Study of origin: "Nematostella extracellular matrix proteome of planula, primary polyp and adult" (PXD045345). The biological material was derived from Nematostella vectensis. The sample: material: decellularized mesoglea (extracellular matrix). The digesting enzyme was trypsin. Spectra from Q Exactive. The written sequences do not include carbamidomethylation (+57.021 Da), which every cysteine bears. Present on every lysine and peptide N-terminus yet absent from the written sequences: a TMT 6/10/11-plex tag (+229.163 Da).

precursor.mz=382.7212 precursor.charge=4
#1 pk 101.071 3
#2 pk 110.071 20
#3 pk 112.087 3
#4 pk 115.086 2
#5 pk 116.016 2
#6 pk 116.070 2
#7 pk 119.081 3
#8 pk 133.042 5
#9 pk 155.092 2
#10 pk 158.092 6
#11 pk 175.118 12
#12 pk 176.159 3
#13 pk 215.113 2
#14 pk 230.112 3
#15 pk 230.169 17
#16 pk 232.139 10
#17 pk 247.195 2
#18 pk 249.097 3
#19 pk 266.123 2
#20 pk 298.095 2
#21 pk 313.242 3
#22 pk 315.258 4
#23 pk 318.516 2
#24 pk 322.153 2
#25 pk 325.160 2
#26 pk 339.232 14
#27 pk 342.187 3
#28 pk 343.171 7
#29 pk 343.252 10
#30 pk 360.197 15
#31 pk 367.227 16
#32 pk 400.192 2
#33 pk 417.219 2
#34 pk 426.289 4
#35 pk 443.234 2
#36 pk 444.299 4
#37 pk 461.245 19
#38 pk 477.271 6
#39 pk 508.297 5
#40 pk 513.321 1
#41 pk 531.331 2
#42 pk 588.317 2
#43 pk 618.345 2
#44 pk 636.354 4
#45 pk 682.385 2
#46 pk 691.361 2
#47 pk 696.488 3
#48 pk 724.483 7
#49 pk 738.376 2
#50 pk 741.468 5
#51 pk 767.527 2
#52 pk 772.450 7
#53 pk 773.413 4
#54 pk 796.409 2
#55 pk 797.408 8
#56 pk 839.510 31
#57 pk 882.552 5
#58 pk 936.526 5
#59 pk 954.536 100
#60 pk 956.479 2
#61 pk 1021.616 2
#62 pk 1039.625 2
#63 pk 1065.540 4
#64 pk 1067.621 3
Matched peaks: 954.536 b4, 839.510 b3, 110.071 immonium H, 461.245 y4, 230.169 whole tag, 367.227 b1, 360.197 y3, 339.232 a1, 175.118 y1, 232.139 y2, 343.171 y3-NH3, 724.483 b2, 158.092 y1-NH3, 936.526 b4-H2O, 696.488 a2, 101.071 immonium Q, 230.112 TQ internal, 1067.621 b5, 112.087 immonium R-NH3, 342.187 y3-H2O, 215.113 y2-NH3, 1039.625 a5, 588.317 KN(deam)D internal, 443.234 y4-H2O
Best hit: HKN(deam)DITQGR, probability 98%
Calculated mass: 1526.8571 Da
Error: -0.9 ppm
Matched intensity: 70%
Cleavages seen: 8 of 8
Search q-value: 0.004
Species: Nematostella vectensis
Precursor neutral mass: 1526.856 Da